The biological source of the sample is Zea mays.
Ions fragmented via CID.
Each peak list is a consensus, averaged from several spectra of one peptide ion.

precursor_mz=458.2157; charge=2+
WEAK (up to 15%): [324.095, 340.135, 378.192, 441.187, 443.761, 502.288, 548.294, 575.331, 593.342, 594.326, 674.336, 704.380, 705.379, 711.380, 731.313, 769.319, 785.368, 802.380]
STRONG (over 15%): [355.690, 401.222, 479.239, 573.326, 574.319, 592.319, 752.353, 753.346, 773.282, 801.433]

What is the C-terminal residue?
K, that is, lysine.

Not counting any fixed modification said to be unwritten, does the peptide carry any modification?
Yes, the following: carbamidomethylation on C2.

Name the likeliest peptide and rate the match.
{"YC[Carbamidomethyl]ITGSSK": "secure"}

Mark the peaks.
324.095  b2
378.192  y4
479.239  y5
574.319  y6-H2O
575.331  y6-H2O iso1
592.319  y6
752.353  y7
753.346  y7 iso1
769.319  b7